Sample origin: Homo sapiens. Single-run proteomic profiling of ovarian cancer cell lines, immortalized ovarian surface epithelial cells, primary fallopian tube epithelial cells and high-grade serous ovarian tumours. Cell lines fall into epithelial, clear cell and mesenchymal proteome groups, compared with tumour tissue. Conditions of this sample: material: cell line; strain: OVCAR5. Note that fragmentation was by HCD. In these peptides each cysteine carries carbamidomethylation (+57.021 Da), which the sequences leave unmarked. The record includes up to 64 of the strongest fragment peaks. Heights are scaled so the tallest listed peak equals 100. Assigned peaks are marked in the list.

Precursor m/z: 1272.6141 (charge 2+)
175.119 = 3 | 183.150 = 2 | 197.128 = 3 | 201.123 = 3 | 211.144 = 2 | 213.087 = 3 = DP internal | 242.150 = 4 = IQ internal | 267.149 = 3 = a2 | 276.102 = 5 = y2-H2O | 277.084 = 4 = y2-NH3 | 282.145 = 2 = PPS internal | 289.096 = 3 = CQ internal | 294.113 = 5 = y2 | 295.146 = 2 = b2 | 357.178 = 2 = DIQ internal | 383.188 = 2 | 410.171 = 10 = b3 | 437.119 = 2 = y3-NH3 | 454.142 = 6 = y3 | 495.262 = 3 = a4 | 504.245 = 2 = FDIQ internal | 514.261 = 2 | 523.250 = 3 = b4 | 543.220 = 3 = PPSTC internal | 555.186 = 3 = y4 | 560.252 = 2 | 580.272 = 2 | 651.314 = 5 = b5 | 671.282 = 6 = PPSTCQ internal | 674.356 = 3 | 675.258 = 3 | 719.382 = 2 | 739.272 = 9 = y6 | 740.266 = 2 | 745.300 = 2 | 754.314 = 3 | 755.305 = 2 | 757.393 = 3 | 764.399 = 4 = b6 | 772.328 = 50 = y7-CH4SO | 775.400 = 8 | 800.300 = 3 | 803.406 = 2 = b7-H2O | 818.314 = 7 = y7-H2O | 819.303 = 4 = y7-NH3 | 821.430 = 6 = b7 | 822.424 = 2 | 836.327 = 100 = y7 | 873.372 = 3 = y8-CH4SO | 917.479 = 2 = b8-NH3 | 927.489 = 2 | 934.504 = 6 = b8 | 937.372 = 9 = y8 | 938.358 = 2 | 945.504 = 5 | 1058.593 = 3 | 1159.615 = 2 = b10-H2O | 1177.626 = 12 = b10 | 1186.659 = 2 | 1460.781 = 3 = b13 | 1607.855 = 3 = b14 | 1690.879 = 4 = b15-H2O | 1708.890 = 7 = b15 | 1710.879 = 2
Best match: FFDIQLGIKDPSVFTPPSTCQM(ox) (confident, 99%)
Mods: oxidation on M22
Calculated monoisotopic mass: 2543.2076 Da
Matched intensity: 81%
Bonds covered: 15 of 21
From protein: Mammalian ependymin-related protein 1 (EPDR1, Q9UM22)
Location: 191-212
Protein's organism: Homo sapiens
Observed mass: 2543.214 Da
Order taken from the database: K9-D10, P11-V13, P17-S18, Q21-M22